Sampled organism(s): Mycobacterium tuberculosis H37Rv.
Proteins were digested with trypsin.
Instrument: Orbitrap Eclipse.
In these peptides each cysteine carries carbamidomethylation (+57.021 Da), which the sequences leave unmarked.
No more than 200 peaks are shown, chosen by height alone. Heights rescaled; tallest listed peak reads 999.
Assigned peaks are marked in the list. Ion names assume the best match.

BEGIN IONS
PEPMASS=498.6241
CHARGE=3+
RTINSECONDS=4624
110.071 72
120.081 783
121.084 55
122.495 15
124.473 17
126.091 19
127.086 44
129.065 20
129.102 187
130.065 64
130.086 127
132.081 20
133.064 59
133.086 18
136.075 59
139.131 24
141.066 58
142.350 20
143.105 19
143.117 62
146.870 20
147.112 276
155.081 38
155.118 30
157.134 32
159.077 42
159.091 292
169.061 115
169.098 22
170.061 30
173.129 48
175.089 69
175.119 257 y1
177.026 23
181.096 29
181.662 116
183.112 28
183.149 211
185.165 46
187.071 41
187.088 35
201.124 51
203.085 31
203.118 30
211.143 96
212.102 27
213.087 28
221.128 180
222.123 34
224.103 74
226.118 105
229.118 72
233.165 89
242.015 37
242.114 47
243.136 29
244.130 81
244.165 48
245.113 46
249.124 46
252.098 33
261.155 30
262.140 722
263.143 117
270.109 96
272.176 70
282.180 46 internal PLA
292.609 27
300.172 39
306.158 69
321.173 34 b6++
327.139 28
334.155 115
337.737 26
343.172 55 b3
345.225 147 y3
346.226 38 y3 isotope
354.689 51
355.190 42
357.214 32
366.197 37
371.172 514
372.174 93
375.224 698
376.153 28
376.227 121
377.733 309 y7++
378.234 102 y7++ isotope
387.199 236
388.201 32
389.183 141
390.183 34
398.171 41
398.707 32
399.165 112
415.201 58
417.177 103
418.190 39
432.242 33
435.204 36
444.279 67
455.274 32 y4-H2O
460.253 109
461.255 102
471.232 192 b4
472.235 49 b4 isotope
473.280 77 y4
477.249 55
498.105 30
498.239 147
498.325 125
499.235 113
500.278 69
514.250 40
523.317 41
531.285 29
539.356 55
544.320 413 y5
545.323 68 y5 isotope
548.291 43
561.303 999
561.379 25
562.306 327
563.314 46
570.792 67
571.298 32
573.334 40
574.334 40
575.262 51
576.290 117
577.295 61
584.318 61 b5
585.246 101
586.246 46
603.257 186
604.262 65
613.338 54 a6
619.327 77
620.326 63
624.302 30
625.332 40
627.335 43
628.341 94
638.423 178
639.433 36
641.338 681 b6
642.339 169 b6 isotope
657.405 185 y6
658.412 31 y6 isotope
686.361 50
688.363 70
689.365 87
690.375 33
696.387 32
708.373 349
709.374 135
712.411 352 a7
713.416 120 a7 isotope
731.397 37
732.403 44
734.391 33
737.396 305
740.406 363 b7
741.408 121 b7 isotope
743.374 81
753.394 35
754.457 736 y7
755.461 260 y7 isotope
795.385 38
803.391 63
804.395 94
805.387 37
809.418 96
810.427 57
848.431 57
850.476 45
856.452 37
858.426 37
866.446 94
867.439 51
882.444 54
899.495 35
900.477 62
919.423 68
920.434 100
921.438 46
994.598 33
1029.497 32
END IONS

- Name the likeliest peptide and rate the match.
  RADQLGVPLAQIGR
Posterior probability: 99%
Further peaks fit a co-eluting peptide: EGTFWLDK (2+), giving 147.11 = y1; 187.07 = b2; 262.14 = y2; 375.22 = y3; 561.30 = y4; 708.37 = y5; 809.42 = y6; 866.45 = y7